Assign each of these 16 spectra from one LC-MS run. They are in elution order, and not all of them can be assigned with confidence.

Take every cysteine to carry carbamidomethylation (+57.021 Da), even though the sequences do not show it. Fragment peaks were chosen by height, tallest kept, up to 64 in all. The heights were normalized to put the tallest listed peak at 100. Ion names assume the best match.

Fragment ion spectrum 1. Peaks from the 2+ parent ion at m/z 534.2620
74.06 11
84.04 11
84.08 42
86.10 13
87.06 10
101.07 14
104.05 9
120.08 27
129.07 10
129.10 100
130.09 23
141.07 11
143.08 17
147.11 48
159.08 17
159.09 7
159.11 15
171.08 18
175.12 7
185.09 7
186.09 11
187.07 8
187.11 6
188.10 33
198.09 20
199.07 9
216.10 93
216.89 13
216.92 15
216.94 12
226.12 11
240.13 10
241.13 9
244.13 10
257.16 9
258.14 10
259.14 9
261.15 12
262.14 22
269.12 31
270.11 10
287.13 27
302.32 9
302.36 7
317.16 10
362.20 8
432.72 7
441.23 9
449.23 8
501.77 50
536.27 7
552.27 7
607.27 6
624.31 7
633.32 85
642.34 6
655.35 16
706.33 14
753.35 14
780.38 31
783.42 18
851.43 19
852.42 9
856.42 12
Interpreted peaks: y1 = 147.11, y2 = 261.15, y3 = 362.20, y4 = 449.23, y5 = 536.27, y6 = 633.32, y6++ = 317.16, y7 = 780.38, y8 = 851.43, b2 = 216.10, b3 = 287.13, y1-H2O = 129.10, y1-NH3 = 130.09, y2-NH3 = 244.13, b2-H2O = 198.09, b2-NH3 = 199.07, b3-H2O = 269.12, b3-NH3 = 270.11, a1 = 87.06, a2 = 188.10, a3 = 259.14, PS internal = 185.09, imm(T) = 74.06, imm(K-NH3) = 84.08, imm(F) = 120.08
Candidate: NTAFPSSTNK at M+1
Conf.: 0.99
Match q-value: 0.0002

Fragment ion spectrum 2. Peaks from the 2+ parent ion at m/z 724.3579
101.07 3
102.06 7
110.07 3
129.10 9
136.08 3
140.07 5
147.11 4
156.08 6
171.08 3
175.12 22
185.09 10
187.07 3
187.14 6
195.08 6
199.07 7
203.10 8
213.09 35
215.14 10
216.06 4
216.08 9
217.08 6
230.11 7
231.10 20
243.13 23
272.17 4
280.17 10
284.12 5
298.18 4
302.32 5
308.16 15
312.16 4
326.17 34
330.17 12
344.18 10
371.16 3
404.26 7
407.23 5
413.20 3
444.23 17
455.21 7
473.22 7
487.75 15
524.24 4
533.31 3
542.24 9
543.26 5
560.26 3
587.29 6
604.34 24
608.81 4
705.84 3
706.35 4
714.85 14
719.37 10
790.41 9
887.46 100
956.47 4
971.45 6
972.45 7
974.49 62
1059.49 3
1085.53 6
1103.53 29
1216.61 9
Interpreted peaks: y1 = 175.12, y3 = 404.26, y4 = 533.31, y5 = 604.34, y6 = 719.37, y7 = 790.41, y8 = 887.46, y8++ = 444.23, y9 = 974.49, y9++ = 487.75, y10 = 1103.53, y11 = 1216.61, y11++ = 608.81, b2 = 231.10, b3 = 344.18, b4 = 473.22, b5 = 560.26, y9-H2O = 956.47, y10-H2O = 1085.53, y10-H2O++ = 543.26, b2-H2O = 213.09, b3-H2O = 326.17, b4-H2O = 455.21, b5-H2O = 542.24, a1 = 102.06, a2 = 203.10, prec-H2O++ = 714.85, SP internal = 185.09, AD internal = 187.07, TL-CO internal = 187.14, ES-H2O internal = 199.07, TL internal = 215.14, ES internal = 217.08, LE internal = 243.13, PAD internal = 284.12, LES-H2O internal = 312.16, LES internal = 330.17, SPAD internal = 371.16
Candidate: ETLESPADAETKR at M+1
Conf.: 0.99
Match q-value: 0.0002

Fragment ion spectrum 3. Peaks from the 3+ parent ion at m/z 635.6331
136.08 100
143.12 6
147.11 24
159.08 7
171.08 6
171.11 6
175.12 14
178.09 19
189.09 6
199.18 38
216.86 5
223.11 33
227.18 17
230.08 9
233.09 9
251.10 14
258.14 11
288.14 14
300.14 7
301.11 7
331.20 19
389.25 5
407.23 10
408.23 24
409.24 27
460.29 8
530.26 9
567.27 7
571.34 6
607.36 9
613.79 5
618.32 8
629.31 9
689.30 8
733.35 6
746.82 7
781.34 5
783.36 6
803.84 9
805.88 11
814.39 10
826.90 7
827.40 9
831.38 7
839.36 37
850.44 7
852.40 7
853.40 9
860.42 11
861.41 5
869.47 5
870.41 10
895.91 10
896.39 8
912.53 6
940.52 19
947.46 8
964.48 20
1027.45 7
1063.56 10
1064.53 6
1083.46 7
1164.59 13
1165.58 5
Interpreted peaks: y1 = 147.11, y3 = 389.25, y4 = 460.29, y5 = 607.36, y7 = 850.44, y8 = 964.48, y9 = 1063.56, y10 = 1164.59, y11++ = 618.32, y15++ = 826.90, y16++ = 870.41, b2 = 251.10, y8-NH3 = 947.46, y16-H2O++ = 861.41, b2-H2O = 233.09, a2 = 223.11, NDA internal = 301.11, imm(Y) = 136.08, y15++ iso1 = 827.40
Candidate: YSSTNDATVNNEFANKK at M+2
Conf.: 0.95
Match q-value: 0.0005

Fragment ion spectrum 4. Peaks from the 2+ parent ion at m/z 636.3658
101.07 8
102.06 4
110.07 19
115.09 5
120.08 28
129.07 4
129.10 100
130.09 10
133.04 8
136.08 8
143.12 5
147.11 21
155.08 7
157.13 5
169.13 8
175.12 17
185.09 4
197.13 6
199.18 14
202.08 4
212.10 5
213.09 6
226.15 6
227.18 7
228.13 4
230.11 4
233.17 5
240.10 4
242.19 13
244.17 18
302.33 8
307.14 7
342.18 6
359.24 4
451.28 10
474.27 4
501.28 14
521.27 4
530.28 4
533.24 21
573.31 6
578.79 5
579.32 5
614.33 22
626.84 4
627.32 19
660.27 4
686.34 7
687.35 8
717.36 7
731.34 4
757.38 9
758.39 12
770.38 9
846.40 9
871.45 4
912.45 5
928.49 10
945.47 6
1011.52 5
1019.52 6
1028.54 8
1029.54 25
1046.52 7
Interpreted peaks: y1 = 175.12, y3 = 359.24, y4 = 474.27, y6 = 686.34, y7 = 757.38, y10 = 1028.54, b2 = 242.19, y10-NH3 = 1011.52, prec-NH3++ = 626.84, y6 iso1 = 687.35, y7 iso1 = 758.39, y10 iso1 = 1029.54
Candidate: LKTGIAPDDLAR at M+2
Conf.: 0.85
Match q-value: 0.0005

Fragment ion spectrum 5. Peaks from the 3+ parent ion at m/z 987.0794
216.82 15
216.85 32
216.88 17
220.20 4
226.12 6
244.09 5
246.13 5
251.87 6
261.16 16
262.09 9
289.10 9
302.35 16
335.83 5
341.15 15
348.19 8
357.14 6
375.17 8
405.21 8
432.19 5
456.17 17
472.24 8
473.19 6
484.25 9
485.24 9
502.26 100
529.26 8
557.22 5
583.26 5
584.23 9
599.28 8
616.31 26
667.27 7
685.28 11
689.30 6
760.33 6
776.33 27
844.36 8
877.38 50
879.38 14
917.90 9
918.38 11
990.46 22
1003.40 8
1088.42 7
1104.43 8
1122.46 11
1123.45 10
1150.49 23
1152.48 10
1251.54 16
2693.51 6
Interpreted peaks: y2 = 261.16, y3 = 348.19, y4 = 405.21, y5 = 502.26, y6 = 616.31, y7 = 776.33, y8 = 877.38, y9 = 990.46, y10 = 1150.49, y11 = 1251.54, y17++ = 917.90, b5 = 472.24, b6 = 529.26, b7 = 689.30, b8 = 760.33, b11 = 1122.46, y5-H2O = 484.25, y5-NH3 = 485.24, y6-NH3 = 599.28, b10-H2O = 1003.40, b11-H2O = 1104.43, PAG internal = 226.12, DQ internal = 244.09, TC internal = 262.09, AGC internal = 289.10, PAGD internal = 341.15, TCL internal = 375.17, PAGDD internal = 456.17, PAGDDQ internal = 584.23
Candidate: ALTDAGCATCTPAGDDQTCLTCNPGSNK at M+3
Conf.: 0.95
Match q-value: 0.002

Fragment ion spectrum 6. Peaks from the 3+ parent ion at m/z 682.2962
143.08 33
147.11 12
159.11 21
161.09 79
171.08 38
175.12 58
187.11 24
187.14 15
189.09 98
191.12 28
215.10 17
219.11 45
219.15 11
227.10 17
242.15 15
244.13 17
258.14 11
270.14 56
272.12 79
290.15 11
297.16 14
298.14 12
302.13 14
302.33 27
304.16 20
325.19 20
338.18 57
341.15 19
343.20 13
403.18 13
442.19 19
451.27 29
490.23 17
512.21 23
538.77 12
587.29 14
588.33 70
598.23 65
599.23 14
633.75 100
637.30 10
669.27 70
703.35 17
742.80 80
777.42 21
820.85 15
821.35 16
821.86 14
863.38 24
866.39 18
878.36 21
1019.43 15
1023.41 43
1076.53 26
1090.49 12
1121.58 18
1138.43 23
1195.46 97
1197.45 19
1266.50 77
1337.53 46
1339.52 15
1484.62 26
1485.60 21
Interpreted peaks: y1 = 175.12, y2 = 338.18, y3 = 451.27, y4 = 588.33, y5 = 703.35, y6 = 863.38, y7 = 1023.41, y7++ = 512.21, y8 = 1138.43, y9 = 1195.46, y9++ = 598.23, y10 = 1266.50, y10++ = 633.75, y11 = 1337.53, y11++ = 669.27, y12 = 1484.62, y12++ = 742.80, y14++ = 820.85, y15++ = 878.36, b2 = 189.09, b4 = 403.18, b2-H2O = 171.08, b3-H2O = 270.14, b5-H2O = 442.19, a2 = 161.09, AA internal = 143.08, SV-CO internal = 159.11, SV internal = 187.11, FA-CO internal = 191.12, VD internal = 215.10, FA internal = 219.11, VDG internal = 272.12, FAA internal = 290.15, SVD internal = 302.13, GVF internal = 304.16, y14++ iso1 = 821.35
Candidate: TSVDGVFAAGDCCDHLYR at M+2
Conf.: 0.99
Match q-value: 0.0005

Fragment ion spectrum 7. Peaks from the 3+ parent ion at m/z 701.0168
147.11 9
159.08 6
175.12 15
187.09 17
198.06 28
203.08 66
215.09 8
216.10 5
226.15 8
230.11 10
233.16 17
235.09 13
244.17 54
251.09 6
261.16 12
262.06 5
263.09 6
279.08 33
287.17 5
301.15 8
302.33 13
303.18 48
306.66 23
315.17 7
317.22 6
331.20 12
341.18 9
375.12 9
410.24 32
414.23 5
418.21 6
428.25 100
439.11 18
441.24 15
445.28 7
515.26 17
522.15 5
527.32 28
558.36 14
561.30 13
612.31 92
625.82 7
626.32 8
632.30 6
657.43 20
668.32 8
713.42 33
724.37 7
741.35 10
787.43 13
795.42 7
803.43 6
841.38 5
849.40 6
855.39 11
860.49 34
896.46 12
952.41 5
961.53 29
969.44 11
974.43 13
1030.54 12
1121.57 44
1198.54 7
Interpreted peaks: y1 = 175.12, y2 = 303.18, y3 = 418.21, y4 = 515.26, y5 = 612.31, y5++ = 306.66, y6 = 741.35, y7 = 855.39, y8 = 969.44, y11 = 1198.54, b2 = 261.16, b5 = 561.30, b7 = 803.43, y8-NH3 = 952.41, a2 = 233.16, SAA internal = 230.11, TQA internal = 301.15, TQAI internal = 414.23
Candidate: LFTQAIEVSAANNEPPDQR at M+1
Conf.: 0.99
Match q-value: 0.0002

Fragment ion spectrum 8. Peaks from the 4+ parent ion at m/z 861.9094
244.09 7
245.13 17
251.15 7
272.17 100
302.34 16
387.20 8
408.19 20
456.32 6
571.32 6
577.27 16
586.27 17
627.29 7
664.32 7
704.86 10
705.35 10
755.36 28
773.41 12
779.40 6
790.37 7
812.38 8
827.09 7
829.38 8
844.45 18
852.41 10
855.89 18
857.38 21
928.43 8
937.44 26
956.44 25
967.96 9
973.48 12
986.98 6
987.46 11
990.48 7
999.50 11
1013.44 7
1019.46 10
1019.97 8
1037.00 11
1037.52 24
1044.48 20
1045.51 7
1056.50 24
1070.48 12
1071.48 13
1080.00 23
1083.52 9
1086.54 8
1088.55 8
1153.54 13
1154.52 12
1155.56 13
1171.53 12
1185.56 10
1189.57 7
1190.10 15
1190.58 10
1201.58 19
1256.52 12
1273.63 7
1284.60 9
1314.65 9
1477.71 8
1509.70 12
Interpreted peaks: y4 = 456.32, y17++ = 973.48, y19++ = 1037.52, b8 = 1013.44, b10 = 1256.52, b22+++ = 829.38
Candidate: KYNFNSMQQDIGAGN(+0.98)YSVHQTTCVQNPVLK at M+2
Conf.: 0.15
Also possible: KYNFNSMQQDIGAGNYSVHQTTCVQN(+0.98)PVLK at M+2 (confidence 0.10)

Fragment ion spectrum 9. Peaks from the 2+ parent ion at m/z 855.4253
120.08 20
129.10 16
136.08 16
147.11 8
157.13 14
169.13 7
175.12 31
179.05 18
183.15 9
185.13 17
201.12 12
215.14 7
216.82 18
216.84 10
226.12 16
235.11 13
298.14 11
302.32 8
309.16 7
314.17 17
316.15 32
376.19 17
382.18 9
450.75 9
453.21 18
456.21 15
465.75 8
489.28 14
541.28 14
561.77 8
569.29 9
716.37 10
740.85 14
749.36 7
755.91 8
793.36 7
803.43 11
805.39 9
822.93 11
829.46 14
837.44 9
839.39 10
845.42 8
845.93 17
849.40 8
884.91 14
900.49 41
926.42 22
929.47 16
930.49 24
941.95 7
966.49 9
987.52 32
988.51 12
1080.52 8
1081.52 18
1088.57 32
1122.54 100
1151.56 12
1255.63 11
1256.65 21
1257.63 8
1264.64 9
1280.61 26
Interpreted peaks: y1 = 175.12, y3 = 453.21, y7 = 839.39, y8 = 926.42, y10 = 1122.54, y10++ = 561.77, y12 = 1280.61, b2 = 201.12, b3 = 316.15, b13 = 1256.65, b3-H2O = 298.14, b6-H2O = 569.29, prec-H2O++ = 845.93, imm(Y) = 136.08
Candidate: ISDLGTPVSGLTDYDR at M+1
Conf.: 0.90

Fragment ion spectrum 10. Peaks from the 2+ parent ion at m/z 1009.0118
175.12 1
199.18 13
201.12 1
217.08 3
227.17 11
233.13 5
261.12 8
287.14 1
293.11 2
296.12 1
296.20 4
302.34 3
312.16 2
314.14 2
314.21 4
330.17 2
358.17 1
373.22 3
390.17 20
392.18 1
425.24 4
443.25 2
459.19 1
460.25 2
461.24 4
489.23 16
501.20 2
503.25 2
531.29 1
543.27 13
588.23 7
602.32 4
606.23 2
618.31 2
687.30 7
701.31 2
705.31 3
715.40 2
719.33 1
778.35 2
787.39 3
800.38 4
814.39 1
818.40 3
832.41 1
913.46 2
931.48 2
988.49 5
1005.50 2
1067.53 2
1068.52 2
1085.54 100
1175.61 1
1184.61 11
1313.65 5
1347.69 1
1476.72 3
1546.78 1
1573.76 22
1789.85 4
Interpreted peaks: y1 = 175.12, y3 = 373.22, y4 = 460.25, y5 = 531.29, y7 = 778.35, y9 = 988.49, y10 = 1085.54, y10++ = 543.27, y11 = 1184.61, y12 = 1313.65, y13 = 1476.72, y14 = 1573.76, y14++ = 787.39, y16 = 1789.85, b2 = 227.17, b3 = 314.21, b4 = 443.25, b7 = 832.41, b8 = 931.48, y10-H2O = 1067.53, y10-NH3 = 1068.52, b3-H2O = 296.20, b4-H2O = 425.24, b7-H2O = 814.39, b8-H2O = 913.46, a2 = 199.18, IS internal = 201.12, SE internal = 217.08, PY-CO internal = 233.13, PY internal = 261.12, YE internal = 293.11, SEP-H2O internal = 296.12, ISE-H2O internal = 312.16, SEP internal = 314.14, ISE internal = 330.17, EPY internal = 390.17, YEV internal = 392.18, PYEV internal = 489.23
Candidate: IISEPYEVPPLCSASPTR at M+1
Conf.: 0.99
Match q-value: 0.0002

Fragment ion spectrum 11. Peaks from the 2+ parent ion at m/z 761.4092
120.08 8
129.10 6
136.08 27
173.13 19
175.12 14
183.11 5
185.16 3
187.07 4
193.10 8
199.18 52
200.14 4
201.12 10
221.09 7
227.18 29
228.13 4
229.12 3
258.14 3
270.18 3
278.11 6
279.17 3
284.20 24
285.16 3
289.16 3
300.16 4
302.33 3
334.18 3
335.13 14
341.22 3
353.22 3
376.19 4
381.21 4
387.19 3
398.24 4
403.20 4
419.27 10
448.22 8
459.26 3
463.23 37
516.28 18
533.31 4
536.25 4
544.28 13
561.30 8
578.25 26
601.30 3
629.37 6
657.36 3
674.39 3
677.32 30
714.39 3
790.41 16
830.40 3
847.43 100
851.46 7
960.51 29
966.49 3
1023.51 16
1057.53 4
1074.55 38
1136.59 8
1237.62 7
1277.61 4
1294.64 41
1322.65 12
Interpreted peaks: y1 = 175.12, y2 = 289.16, y3 = 376.19, y4 = 463.23, y5 = 578.25, y6 = 677.32, y7 = 790.41, y8 = 847.43, y9 = 960.51, y10 = 1074.55, y11 = 1237.62, y12 = 1294.64, b2 = 227.18, b3 = 284.20, b5 = 561.30, b6 = 674.39, y8-NH3 = 830.40, y10-NH3 = 1057.53, y12-NH3 = 1277.61, b5-NH3 = 544.28, b6-NH3 = 657.36, b7-NH3 = 714.39, a2 = 199.18, a5 = 533.31, GY-CO internal = 193.10, NL-CO internal = 200.14, GY internal = 221.09, NL internal = 228.13, GLV internal = 270.18, YN internal = 278.11, NLG internal = 285.16, LGY internal = 334.18, GYN internal = 335.13, NLGL internal = 398.24, LGYN internal = 448.22, imm(Y) = 136.08
Candidate: LLGYNLGLVDSSNR at M+1
Conf.: 0.99
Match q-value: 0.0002

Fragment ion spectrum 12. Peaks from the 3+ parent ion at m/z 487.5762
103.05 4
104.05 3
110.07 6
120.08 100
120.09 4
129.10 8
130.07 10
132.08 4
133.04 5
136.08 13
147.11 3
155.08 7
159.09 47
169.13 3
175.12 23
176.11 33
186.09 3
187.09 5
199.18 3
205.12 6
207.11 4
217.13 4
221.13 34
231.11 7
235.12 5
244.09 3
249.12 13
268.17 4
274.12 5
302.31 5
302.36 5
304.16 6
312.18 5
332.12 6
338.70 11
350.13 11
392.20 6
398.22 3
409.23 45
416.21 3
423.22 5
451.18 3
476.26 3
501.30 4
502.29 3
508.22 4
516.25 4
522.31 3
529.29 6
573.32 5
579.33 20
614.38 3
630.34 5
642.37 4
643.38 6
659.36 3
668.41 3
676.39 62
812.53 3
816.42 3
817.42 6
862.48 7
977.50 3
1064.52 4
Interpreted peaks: y1 = 175.12, y2 = 312.18, y3 = 409.23, y3++ = 205.12, y4 = 522.31, y5 = 579.33, y6 = 676.39, y6++ = 338.70, y8 = 977.50, y9 = 1064.52, b2 = 249.12, y3-NH3 = 392.20, y6-NH3 = 659.36, y7-NH3++ = 423.22, b2-H2O = 231.11, a2 = 221.13, PG internal = 155.08, PH internal = 235.12, PGL internal = 268.17, FSD-H2O internal = 332.12, FSD internal = 350.13, TFSD internal = 451.18, imm(H) = 110.07, imm(F) = 120.08, imm(W) = 159.09
Candidate: FTFSDWPGLPHR at M+1
Conf.: 0.99
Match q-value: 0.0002

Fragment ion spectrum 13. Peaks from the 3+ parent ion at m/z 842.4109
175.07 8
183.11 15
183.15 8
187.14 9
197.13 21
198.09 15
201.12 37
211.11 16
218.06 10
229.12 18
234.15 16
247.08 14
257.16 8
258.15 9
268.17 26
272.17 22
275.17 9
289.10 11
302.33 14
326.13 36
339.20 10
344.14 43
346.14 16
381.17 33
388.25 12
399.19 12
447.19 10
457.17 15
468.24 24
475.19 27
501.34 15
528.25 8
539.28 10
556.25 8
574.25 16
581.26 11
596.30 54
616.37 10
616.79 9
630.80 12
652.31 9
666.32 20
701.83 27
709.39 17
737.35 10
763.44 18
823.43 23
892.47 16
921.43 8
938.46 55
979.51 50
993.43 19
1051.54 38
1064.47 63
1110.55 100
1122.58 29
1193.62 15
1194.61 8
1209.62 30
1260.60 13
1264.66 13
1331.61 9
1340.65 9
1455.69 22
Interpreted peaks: y2 = 234.15, y4 = 468.24, y5 = 539.28, y6 = 596.30, y7 = 709.39, y8 = 823.43, y9 = 938.46, y10 = 1051.54, y11 = 1122.58, y12 = 1193.62, y13 = 1264.66, b2 = 175.07, b10 = 993.43, b11 = 1064.47, b12++ = 581.26, b13 = 1260.60, b13++ = 630.80, b14 = 1331.61, b14++ = 666.32, b15++ = 701.83, b16++ = 737.35, y9-NH3 = 921.43, b16-H2O = 1455.69, VAP internal = 268.17, APVA internal = 339.20
Candidate: SSSSSFSSHVAPVAAALDNLGASFSK at M+1
Conf.: 0.90
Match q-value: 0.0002

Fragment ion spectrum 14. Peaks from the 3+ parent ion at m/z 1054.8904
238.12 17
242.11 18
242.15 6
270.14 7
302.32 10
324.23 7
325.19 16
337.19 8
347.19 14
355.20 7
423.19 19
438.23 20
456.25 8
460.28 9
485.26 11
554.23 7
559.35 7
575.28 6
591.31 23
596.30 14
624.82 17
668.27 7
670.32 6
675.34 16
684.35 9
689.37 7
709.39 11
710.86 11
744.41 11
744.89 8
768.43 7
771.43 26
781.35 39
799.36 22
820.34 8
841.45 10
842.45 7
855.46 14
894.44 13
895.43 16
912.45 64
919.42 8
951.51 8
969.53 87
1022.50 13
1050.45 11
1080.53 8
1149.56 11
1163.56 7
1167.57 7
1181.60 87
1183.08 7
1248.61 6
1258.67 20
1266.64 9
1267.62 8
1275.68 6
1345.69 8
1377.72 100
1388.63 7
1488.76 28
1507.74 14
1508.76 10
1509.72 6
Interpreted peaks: y3 = 347.19, y4 = 460.28, y5 = 559.35, y7 = 771.43, y9 = 969.53, y9++ = 485.26, y11 = 1181.60, y11++ = 591.31, y13 = 1377.72, y13++ = 689.37, b7 = 799.36, b8 = 912.45, y9-H2O = 951.51, y14-NH3 = 1488.76, b4-H2O = 423.19, b5-H2O = 554.23, b6-H2O = 668.27, b7-H2O = 781.35, b8-H2O = 894.44, b8-NH3 = 895.43, IQ internal = 242.15, QPV internal = 325.19, PVDMNI internal = 670.32
Candidate: EPVDMNILP(+15.99)ASVTASIQPVPDPTPDVIAEK at M+3
Conf.: 0.60
Also possible: EPVDMNILPASVTASIQP(+15.99)VPDPTPDVIAEK at M+3 (confidence 0.30)
These differ only in where the modification sits.

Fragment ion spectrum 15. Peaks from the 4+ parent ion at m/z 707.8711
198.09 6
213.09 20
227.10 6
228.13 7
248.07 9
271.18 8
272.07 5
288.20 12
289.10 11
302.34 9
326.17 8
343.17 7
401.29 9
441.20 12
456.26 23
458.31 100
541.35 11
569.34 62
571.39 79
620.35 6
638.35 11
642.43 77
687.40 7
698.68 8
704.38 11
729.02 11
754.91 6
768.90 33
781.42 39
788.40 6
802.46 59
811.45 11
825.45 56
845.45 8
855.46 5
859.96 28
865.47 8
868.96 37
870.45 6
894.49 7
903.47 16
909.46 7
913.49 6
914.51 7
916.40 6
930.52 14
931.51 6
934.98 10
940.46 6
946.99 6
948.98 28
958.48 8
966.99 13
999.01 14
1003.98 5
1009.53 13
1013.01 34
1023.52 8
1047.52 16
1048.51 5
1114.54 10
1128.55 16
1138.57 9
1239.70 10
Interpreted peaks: y2 = 288.20, y3 = 401.29, y4 = 458.31, y5 = 571.39, y6 = 642.43, y7 = 802.46, y8 = 930.52, y16++ = 966.99, y17++ = 1023.52, b3 = 343.17, b4 = 456.26, b5 = 569.34, b7 = 781.42, b9 = 1009.53, b10 = 1138.57, b12++ = 704.38, b13++ = 768.90, b14++ = 825.45, b15++ = 868.96, b16++ = 948.98, b17++ = 1013.01, b18+++ = 729.02, b19++ = 1128.55, y2-NH3 = 271.18, y8-NH3 = 913.49, b15-H2O++ = 859.96, b16-NH3++ = 940.46, a5 = 541.35, PD internal = 213.09, SC internal = 248.07, CQ internal = 289.10, LPD internal = 326.17, PDLD internal = 441.20
Candidate: RGELLPDLDEIREISCQCALGLIR at M+2
Conf.: 0.99
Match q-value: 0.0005

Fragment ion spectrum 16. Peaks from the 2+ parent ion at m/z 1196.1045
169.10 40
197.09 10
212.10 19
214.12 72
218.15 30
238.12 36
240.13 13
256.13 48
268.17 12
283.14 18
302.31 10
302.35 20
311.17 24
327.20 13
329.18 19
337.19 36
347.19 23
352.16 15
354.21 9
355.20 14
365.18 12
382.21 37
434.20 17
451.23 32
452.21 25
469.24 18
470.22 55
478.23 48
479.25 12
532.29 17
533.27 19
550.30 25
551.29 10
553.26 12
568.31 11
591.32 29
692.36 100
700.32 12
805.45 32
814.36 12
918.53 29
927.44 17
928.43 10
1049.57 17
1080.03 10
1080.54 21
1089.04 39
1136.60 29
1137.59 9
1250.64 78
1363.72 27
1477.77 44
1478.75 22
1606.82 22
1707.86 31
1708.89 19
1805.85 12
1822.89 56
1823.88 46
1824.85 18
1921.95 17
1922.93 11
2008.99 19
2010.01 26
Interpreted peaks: y2 = 218.15, y3 = 347.19, y4 = 478.23, y5 = 591.32, y6 = 692.36, y7 = 805.45, y8 = 918.53, y9 = 1049.57, y10 = 1136.60, y11 = 1250.64, y12 = 1363.72, y13 = 1477.77, y14 = 1606.82, y15 = 1707.86, y16 = 1822.89, y17 = 1921.95, y18 = 2008.99, y20++ = 1089.04, b2 = 214.12, b3 = 311.17, b4 = 382.21, b5 = 469.24, b6 = 568.31, y3-H2O = 329.18, y16-NH3 = 1805.85, y20-H2O++ = 1080.03, y20-NH3++ = 1080.54, b2-NH3 = 197.09, b4-NH3 = 365.18, b5-H2O = 451.23, b5-NH3 = 452.21, b6-H2O = 550.30, a4 = 354.21, PA internal = 169.10, NP internal = 212.10, PAS-H2O internal = 238.12, PAS internal = 256.13, NPA internal = 283.14, PASV internal = 355.20, PASVD internal = 470.22, y18 iso1 = 2010.01
Candidate: VNPASVDTENINSMLITLMEAK at M+1
Conf.: 0.99
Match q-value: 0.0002

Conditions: The origin of the sample is Giardia duodenalis assemblage B. Recorded for this sample: strain: WBC6; material: trophozoites; genotype: wild type (untransfected); medium: modified TYI-S-33. Proteins were subjected to digestion with trypsin. Mass spectrometer Q Exactive HF, fragmentation HCD.